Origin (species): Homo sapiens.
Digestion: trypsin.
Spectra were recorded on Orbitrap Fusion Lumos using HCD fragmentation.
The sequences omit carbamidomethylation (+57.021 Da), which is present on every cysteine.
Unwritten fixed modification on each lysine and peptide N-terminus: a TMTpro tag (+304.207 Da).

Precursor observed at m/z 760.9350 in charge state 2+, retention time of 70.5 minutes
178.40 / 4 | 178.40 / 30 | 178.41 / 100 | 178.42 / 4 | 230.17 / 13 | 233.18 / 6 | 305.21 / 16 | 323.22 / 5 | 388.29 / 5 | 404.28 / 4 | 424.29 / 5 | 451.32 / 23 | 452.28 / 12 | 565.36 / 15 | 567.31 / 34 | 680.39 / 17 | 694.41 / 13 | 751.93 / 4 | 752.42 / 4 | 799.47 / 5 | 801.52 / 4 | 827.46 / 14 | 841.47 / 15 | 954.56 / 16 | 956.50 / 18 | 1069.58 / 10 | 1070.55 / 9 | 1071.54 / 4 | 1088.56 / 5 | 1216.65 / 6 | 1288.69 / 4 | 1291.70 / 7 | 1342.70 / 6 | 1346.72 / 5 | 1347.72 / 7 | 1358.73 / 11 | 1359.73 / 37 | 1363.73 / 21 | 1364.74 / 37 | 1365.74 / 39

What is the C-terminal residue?
K, that is, lysine.

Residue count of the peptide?
7 residues in total.

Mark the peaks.
ion	m/z
cleaved tag	305.21
a1	424.29
y1	451.32
b1	452.28
y2	565.36
b2	567.31
b3	680.39
y3	694.41
parent-18(2+)	751.93
parent-17(2+)	752.42
a4	799.47
b4	827.46
y4	841.47
y5	954.56
b5	956.50
y6	1069.58
b6	1070.55

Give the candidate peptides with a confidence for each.
FDLFENK
Match confidence: high, 99%

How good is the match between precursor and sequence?
Against the calculated m/z of 760.9339, the error is +1.5 ppm.